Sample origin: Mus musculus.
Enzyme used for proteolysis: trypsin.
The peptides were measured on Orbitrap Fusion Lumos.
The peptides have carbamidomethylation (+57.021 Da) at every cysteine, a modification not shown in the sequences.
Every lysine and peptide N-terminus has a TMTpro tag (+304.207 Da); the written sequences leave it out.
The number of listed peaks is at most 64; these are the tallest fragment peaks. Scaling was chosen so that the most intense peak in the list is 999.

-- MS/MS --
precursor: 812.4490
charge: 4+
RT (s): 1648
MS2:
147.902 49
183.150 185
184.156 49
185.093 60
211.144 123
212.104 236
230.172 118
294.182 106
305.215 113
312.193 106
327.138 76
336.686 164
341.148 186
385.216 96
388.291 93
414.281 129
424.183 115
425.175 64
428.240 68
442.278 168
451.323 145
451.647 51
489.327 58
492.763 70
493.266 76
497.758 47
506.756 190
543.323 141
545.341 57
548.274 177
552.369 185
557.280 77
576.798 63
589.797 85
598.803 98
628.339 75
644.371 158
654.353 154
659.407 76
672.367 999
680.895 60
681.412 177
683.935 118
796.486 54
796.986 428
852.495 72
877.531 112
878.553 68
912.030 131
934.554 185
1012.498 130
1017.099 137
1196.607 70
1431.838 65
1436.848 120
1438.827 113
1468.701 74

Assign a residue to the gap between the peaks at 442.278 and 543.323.
With a residue mass of 101.048, threonine (T) matches the gap of 101.045.

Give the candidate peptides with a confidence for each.
1. HTEPNETTPLTEPEKGPVETK [0.99]

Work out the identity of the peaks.
y1+	451.323
y2+	552.369
y3+	681.412
y5+	877.531
y6+	934.554
y7++	683.935
y9++	796.986
y11++	912.030
y13++	1017.099
b1+	442.278
b2+	543.323
b3+	672.367
b3++	336.686
b4++	385.216
b6+	1012.498
b6++	506.756
b7++	557.280
y10-H2O++	852.495
b3-H2O+	654.353
b6-H2O++	497.758
b7-H2O++	548.274
b8-H2O+	1196.607
b8-H2O++	598.803
a1+	414.281
a3+	644.371
internal PL-CO	183.150
internal PL	211.144
internal PN	212.104
internal TPL-H2O	294.182
internal TPL	312.193
internal EPN	341.148
internal PEK	659.407
cleaved tag	305.215

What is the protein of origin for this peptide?
Isoform 2 of Neural cell adhesion molecule 1 (Ncam1, P13595-2), residues 796 to 816.